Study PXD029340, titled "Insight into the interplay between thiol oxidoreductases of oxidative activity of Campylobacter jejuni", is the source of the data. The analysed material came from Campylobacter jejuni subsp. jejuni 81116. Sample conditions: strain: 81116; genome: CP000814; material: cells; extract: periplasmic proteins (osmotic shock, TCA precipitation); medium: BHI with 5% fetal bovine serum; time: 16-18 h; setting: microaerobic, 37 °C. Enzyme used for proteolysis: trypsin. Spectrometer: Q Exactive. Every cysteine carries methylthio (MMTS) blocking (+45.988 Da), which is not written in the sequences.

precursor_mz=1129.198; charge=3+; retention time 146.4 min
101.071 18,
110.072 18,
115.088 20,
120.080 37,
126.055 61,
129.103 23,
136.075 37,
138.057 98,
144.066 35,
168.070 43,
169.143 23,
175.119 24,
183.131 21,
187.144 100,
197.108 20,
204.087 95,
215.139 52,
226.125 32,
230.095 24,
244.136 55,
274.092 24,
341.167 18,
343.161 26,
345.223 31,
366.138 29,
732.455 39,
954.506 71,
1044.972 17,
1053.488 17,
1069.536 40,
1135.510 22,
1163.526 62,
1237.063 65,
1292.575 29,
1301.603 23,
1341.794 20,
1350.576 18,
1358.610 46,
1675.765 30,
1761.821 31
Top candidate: TIIDNLNEFGYQTDSSENFKDGEYFIGIR (confidence 0.90)
Modifications: none; Monoisotopic mass: 3384.5786 Da; Cleavages seen: 11 of 28; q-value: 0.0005; Precursor neutral mass: 3384.572 Da; Stretches of unproven order: T1-I2, I3-L6, G10-Y11, Q12-D14, S15-K20, G22-I26, G27-I28
Peaks accounted for: 187.144 = a2; 954.506 = y8; 1237.063 = y21++; 1163.526 = y20++; 215.139 = b2; 1358.610 = y23++; 1069.536 = y9; 120.080 = imm F; 136.075 = imm Y; 345.223 = y3; 1761.821 = y15; 1292.575 = y22-H2O++; 343.161 = IDN internal; 175.119 = y1; 1301.603 = y22++; 101.071 = imm Q; 1044.972 = y18-NH3++; 1053.488 = y18++